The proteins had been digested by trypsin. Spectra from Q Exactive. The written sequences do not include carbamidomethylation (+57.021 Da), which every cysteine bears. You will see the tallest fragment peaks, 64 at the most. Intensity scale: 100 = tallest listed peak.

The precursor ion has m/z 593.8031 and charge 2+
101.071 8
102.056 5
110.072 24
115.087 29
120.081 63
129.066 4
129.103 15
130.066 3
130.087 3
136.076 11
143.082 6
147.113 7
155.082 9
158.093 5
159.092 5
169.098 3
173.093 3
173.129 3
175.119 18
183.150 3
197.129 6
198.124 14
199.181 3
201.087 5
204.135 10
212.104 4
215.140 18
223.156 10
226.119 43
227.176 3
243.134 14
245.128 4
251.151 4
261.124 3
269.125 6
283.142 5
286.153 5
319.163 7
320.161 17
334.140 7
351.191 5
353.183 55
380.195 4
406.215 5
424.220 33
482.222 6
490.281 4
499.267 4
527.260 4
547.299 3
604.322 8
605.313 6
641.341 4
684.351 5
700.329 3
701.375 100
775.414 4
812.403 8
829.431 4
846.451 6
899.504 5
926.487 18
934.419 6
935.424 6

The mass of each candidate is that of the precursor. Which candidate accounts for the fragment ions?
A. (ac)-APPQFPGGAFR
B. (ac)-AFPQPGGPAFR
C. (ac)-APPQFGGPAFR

B.

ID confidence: 99%
Peak labels:
y7	701.375
immonium F	120.081
GPA internal	226.119
y1	175.119
y9	926.487
immonium Q	101.071
y6	604.322
y8-NH3	812.403
y7^2+	351.191
y7-NH3	684.351
y1-NH3	158.093
QPG internal	283.142
y4	490.281
PGGPAF internal	527.260
y8	829.431
PQPG internal	380.195
PGG internal	212.104
b2	261.124
y5	547.299